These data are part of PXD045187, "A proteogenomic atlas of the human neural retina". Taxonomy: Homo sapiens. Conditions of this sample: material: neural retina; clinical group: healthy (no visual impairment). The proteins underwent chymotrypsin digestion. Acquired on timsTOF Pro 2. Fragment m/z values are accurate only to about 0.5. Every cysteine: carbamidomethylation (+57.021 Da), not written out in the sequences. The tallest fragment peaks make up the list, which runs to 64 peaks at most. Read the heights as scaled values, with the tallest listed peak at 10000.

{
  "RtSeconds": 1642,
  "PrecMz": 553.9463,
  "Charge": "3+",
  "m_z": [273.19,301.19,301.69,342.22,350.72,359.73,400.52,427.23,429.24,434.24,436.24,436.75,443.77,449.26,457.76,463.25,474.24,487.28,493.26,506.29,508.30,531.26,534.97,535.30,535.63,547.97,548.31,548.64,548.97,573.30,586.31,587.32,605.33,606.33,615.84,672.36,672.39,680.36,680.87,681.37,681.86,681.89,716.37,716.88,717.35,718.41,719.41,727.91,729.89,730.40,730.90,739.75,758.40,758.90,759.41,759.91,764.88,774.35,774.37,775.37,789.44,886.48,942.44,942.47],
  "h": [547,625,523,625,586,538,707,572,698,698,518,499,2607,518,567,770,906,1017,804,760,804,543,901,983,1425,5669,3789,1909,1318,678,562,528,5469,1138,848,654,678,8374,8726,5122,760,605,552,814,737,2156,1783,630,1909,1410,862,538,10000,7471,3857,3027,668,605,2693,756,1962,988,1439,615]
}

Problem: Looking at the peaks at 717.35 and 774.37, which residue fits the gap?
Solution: Gap 57.02: glycine (G), residue mass 57.02.

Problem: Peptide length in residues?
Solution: 16 amino acid residues.

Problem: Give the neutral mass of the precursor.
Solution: 1658.817 Da, the result of (m/z minus 1.00728) times 3.

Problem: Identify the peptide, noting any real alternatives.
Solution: GSGVERMGPAIERMGL (very strong, 99%)

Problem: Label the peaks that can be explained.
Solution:
- y5, 605.33
- y6 +I, 718.41
- y7 +A, 789.44
- y8 +P, 886.48
- y8 2+, 443.77
- y11 2+ +RMG, 615.84
- y12 2+ +E, 680.36
- y13 2+ +V, 729.89
- y13 3+, 487.28
- y14 2+ +G, 758.40
- y15 3+ +S, 535.30
- b4, 301.19
- b6 +ER, 586.31
- b7 +M, 717.35
- b8 +G, 774.37
- b9 2+ +P, 436.24
- b10 +A, 942.44
- b15 2+, 764.88
- a4, 273.19
- precursor-H2O 3+, 547.97
- y5 13C, 606.33
- b8 13C, 775.37

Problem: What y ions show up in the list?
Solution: y5, y6, y7, y8, y11, y12, y13, y14 and y15.